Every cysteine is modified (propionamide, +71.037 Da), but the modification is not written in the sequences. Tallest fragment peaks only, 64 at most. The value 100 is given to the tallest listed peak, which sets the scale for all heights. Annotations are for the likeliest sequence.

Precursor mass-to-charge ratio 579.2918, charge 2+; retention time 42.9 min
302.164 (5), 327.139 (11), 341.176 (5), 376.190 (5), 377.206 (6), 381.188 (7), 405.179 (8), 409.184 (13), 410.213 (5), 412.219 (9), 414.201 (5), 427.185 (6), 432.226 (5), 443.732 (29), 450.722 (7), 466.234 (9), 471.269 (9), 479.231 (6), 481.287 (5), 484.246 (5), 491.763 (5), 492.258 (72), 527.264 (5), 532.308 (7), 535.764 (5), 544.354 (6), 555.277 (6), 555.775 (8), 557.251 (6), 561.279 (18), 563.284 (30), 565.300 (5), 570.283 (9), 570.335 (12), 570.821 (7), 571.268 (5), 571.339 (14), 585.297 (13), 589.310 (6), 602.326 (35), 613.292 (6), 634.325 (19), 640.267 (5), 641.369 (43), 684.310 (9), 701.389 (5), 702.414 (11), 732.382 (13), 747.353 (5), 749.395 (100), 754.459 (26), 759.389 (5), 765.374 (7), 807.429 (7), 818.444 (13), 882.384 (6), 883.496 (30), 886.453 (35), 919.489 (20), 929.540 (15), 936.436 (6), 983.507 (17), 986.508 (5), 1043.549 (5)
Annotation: a4 (381.188) | b4 (409.184) | y7++ (443.732) | y8++ (492.258) | y9-NH3++ (527.264) | prec-H2O++ (570.283) | y5-NH3 (585.297) | y5 (602.326) | b6 (684.310) | y6 (749.395) | b7-H2O (765.374) | y7 (886.453) | y8 (983.507)
Call: SSPHFQVAER
P(correct): 99%
Mods: none | Theoretical neutral mass: 1156.5625 Da | Matched intensity: 42% | Backbone bonds with an ion: 5 of 9 | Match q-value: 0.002 | Cleavage: one end was not made by the enzyme

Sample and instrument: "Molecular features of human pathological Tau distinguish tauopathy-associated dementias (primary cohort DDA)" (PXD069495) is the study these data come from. Species sampled: Homo sapiens. Sample details: material: cerebral cortex; clinical group: chronic traumatic encephalopathy; extract: sarkosyl-insoluble fraction. The peptides result from digestion with trypsin. Source instrument: timsTOF Pro.